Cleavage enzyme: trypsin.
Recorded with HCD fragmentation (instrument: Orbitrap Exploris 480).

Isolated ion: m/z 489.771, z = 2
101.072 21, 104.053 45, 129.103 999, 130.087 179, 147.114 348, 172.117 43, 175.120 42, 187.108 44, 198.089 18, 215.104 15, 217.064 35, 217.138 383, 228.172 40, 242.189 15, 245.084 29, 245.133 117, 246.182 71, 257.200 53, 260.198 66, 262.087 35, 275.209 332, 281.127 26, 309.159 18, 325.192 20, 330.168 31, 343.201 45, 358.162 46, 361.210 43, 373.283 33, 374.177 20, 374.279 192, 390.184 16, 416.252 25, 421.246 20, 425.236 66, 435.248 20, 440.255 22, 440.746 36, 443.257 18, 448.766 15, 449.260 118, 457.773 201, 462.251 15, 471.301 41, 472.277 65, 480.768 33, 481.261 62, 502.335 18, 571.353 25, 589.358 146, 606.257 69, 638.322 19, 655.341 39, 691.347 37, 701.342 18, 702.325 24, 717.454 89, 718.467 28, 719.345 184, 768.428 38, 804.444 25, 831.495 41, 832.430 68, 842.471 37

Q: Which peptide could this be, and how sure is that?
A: M[Oxidation]NKSELIK, 0.99

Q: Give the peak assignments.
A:
imm M: 104.053
y1-H2O: 129.103
y1-NH3: 130.087
y1: 147.114
b2-CH4SO: 198.089
y2-H2O: 242.189
y2: 260.198
b2: 262.087
internal SEL: 330.168
y3: 373.283
b3: 390.184
y7++: 416.252
precursor-CH4SO++: 457.773
precursor-H2O++: 480.768
precursor-NH3++: 481.261
y5-H2O: 571.353
y5: 589.358
b5: 606.257
b6-CH4SO: 655.341
a6: 691.347
y6: 717.454
b6: 719.345
b7-CH4SO: 768.428
y7: 831.495
b7: 832.430

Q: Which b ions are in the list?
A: b2, b3, b5, b6 and b7.

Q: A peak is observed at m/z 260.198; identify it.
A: That's y2 at m/z 260.198, in other words the last 2 residues (IK), charge 1+.

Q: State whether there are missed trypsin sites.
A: n = 1; after K3.

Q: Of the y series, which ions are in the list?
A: y1, y2, y3, y5, y6 and y7.